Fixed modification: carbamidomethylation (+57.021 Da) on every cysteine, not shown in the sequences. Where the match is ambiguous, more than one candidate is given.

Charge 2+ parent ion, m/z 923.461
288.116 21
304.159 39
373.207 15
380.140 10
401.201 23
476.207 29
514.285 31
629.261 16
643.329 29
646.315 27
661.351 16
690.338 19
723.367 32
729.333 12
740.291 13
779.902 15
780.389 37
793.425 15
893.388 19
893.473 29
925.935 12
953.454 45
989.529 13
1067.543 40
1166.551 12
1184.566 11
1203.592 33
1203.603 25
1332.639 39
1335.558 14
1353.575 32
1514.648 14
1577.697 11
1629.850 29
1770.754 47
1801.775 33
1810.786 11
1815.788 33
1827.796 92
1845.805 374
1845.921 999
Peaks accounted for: 793.425: y7, 953.454: y8, 1203.592: y10, 1332.639: y11, 723.367: y12++, 779.902: y13++, 1629.850: y14, 288.116: b3, 401.201: b4, 514.285: b5, 643.329: b6, 780.389: b7, 893.473: b8, 373.207: a4, 1845.921: prec
Ranking:
1. SEAIIEHLCASEFALR (prob. 0.99)
Chemical formula: C80H128N22O26S
Calculated mass: 1844.9091 Da
Bonds covered: 8 of 15
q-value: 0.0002
Source protein: Secreted frizzled-related protein 1 (SFRP1, Q8N474)
Residues: 195-210
Observed mass: 1844.907 Da

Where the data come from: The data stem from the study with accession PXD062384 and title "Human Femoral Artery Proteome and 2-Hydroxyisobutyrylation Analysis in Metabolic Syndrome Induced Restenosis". The biological source of the sample is Homo sapiens. The proteins underwent trypsin digestion. MS instrument: timsTOF Pro. The software merged each recognised isotope cluster into one peak at charge 1.